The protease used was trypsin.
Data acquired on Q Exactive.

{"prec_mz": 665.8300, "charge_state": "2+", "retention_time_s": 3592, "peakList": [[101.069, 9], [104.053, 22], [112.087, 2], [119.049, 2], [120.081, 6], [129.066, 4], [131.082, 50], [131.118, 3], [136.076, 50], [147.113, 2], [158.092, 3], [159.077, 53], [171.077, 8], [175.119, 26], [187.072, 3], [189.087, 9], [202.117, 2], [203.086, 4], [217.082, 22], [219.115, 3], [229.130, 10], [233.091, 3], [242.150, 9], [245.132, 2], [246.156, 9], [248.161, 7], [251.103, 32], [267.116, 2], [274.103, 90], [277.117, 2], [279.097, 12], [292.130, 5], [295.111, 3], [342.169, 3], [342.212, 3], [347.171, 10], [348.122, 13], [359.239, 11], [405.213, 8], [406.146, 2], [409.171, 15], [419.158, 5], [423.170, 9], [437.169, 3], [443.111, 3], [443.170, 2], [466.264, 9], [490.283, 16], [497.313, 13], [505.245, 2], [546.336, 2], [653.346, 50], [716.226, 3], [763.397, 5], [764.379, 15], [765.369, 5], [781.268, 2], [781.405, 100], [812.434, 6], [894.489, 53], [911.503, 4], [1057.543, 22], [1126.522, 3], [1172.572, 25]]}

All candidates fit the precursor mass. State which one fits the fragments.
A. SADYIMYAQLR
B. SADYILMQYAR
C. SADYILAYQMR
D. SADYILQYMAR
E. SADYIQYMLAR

Answer: E
The matched b and y ions number 8 for A, 9 for B, 8 for C, 9 for D and 12 for E.

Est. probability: 0.99
Annotated peaks: 781.405 (y6) | 274.103 (b3) | 894.489 (y7) | 159.077 (b2) | 131.082 (a2) | 653.346 (y5) | 136.076 (immonium Y) | 251.103 (int(DY-CO)) | 175.119 (y1) | 1172.572 (y9) | 1057.543 (y8) | 104.053 (immonium M) | 490.283 (y4) | 764.379 (y6-NH3) | 409.171 (a4) | 279.097 (int(DY)) | 359.239 (y3) | 229.130 (y2-NH3) | 246.156 (y2) | 423.170 (int(QYM)) | 242.150 (int(IQ)) | 405.213 (int(YIQ)) | 419.158 (b4-H2O) | 292.130 (int(QY)) | 342.212 (y3-NH3) | 437.169 (b4) | 187.072 (int(AD)) | 295.111 (int(YM)) | 158.092 (y1-NH3) | 112.087 (immonium R-NH3) | 245.132 (int(ML)) | 267.116 (int(YM-CO))
Probable co-eluting peptide: TDMAVFAQFATK, 2+, precursor 665.33. Ions: 147.113 (y1) | 217.082 (b2) | 248.161 (y2) | 348.122 (b3) | 466.264 (y4) | 812.434 (y7) | 911.503 (y8)